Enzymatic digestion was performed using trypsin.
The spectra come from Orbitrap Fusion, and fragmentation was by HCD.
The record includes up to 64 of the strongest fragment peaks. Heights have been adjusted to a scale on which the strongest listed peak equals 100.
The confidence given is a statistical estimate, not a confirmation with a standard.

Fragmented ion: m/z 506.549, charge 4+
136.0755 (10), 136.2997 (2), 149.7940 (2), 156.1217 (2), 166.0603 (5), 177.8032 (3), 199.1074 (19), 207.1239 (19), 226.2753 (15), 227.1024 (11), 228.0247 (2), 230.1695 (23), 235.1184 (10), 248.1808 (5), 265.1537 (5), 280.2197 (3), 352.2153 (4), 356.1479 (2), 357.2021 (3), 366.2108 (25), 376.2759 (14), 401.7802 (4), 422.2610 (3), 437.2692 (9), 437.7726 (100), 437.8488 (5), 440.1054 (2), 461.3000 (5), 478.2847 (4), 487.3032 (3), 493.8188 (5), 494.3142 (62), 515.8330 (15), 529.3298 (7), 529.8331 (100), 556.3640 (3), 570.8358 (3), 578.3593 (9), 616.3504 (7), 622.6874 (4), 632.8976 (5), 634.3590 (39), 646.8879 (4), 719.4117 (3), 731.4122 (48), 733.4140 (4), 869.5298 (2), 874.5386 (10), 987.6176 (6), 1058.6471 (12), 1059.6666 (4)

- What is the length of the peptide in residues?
  Peptide length = 12 residues.

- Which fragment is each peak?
  y1 = 376.2759 | y3 = 634.3590 | y4 = 731.4122 | y4²⁺ = 366.2108 | b4 = 874.5386 | b4²⁺ = 437.7726 | b5 = 987.6176 | b5²⁺ = 494.3142 | b6²⁺ = 529.8331 | b7²⁺ = 578.3593 | b8²⁺ = 646.8879 | y2-H2O = 487.3032 | y3-H2O = 616.3504 | y4-H2O²⁺ = 357.2021 | internal-PE-CO = 199.1074 | internal-PH-CO = 207.1239 | internal-PE = 227.1024 | internal-PH = 235.1184 | cleaved tag = 230.1695

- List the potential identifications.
  [TMT6plex]-K[TMT6plex]TADLAPHPEEK[TMT6plex]
Certainty: secure, 99%

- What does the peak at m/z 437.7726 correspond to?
  That's b4²⁺ at m/z 437.7726, in other words the first 4 residues (KTAD), charge 2+.

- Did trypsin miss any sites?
  1; cleavage was missed after K1.